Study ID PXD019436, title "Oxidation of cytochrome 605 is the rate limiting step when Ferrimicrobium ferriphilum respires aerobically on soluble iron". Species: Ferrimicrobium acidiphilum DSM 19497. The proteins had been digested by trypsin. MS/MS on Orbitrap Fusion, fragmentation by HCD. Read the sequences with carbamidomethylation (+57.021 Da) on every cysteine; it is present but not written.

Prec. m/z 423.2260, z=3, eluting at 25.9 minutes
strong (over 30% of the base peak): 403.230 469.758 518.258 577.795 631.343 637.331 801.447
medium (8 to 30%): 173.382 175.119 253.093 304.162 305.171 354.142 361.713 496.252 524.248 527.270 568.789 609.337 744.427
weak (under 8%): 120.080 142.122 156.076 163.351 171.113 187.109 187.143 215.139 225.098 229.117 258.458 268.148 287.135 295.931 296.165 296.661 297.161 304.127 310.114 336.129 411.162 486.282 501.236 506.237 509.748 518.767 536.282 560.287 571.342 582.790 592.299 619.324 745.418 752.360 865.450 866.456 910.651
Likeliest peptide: LTDHGLIDVER
P(correct): 99%
PTMs: none
Mass error: -0.5 ppm
Cleavages seen: 10 of 10
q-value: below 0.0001
Protein match: Adenine deaminase (adeC, A0A0D8FTF0)
Residues: 556-566
Observed mass: 1266.656 Da
Fragment annotation: int GL (171.113), y1 (175.119), a2 (187.143), b2 (215.139), int DH-CO (225.098), int ID (229.117), int DH (253.093), y2-NH3 (287.135), y2 (304.162), int DHG (310.114), int TDH-H2O (336.129), int TDH (354.142), y3 (403.230), int TDHG (411.162), y8^2 (469.758), a5 (496.252), y4-NH3 (501.236), b5-H2O (506.237), y4 (518.258), b5 (524.248), y9^2 (527.270), y10-H2O^2 (568.789), y10^2 (577.795), a6 (609.337), b6-H2O (619.324), y5 (631.343), b6 (637.331), y6 (744.427), y7 (801.447), b8 (865.450), b8+i (866.456)